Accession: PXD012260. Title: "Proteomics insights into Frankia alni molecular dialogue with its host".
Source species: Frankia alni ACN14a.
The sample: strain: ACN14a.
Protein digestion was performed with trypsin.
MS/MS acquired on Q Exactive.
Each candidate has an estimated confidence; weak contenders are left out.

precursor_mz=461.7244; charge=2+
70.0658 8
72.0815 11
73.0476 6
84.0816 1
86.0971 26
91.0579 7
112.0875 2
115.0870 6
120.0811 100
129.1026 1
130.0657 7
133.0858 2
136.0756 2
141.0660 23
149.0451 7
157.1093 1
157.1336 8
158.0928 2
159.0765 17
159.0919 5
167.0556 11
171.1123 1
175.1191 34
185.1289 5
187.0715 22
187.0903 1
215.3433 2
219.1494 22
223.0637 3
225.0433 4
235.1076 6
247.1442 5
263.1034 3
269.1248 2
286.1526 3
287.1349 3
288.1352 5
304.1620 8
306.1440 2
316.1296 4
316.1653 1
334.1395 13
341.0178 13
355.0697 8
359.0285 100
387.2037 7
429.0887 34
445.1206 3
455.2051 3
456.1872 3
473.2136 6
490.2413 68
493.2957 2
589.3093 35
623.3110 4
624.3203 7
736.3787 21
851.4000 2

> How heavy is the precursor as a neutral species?
Take the m/z, subtract 1.00728, multiply what remains by 2, and you get 921.434 Da.

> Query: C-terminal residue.
The residue is arginine (R).

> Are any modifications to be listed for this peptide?
No, none.

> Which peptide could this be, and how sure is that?
ADFVWER
Confidence: 0.99

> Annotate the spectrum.
imm(V) at 72.08, imm(R-17) at 112.09, imm(F) at 120.08, y1-18 at 157.11, y1-17 at 158.09, a2 at 159.08, imm(W) at 159.09, y1 at 175.12, b2 at 187.07, internal FV-28 at 219.15, internal DF-28 at 235.11, internal FV at 247.14, internal DF at 263.10, y2-18 at 286.15, y2-17 at 287.13, y2 at 304.16, a3 at 306.14, b3-18 at 316.13, b3 at 334.14, y3-17 at 473.21, y3 at 490.24, y4 at 589.31, y5 at 736.38, y6 at 851.40

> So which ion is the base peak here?
The peak at m/z 120.0811 is assigned to imm(F), which represents the immonium ion of phenylalanine.

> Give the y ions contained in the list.
y1, y2, y3, y4, y5 and y6.

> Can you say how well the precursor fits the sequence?
Error -0.2 ppm vs. calculated m/z 461.7245.

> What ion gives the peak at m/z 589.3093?
At m/z 589.3093: y4, corresponding to the last 4 residues (VWER), charge 1+.